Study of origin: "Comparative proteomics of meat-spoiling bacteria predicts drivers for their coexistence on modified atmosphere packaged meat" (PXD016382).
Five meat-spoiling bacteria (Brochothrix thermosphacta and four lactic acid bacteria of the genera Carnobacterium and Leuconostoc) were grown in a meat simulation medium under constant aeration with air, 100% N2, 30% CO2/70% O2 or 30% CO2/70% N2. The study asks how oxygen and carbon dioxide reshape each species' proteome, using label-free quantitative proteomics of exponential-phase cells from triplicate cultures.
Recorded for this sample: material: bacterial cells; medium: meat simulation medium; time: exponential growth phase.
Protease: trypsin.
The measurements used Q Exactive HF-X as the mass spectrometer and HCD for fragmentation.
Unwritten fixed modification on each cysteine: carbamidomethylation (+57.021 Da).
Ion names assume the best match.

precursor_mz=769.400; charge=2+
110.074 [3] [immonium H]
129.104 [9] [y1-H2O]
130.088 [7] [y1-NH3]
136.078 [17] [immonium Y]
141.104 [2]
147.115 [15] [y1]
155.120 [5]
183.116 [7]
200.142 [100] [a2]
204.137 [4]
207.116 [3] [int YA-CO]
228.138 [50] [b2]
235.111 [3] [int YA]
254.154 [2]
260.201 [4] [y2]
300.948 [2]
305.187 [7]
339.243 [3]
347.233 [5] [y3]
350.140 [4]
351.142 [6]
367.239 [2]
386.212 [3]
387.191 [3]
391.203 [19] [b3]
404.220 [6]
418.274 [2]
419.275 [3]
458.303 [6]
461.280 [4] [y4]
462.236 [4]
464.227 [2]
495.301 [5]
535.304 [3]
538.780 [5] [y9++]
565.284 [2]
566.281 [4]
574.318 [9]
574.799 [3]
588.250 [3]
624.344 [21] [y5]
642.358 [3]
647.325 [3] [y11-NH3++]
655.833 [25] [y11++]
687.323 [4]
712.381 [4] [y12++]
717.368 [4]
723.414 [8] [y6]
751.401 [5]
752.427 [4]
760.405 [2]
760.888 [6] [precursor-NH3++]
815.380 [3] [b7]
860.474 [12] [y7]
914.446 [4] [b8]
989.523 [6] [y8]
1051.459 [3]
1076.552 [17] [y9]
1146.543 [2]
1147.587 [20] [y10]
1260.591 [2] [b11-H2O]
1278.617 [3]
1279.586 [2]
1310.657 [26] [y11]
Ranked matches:
1. NIYASEHVYNSIK: 0.99
PTMs: none | Formula: C69H104N18O22 | Backbone bonds with an ion: 12 of 12 | Protein: Acetaldehyde dehydrogenase (BTBSAS_20015, A0A1D2LUF8) | Location: 71-83 | Protein's organism: Brochothrix thermosphacta | Precursor neutral mass: 1536.785 Da | Residues whose order the peaks leave open: none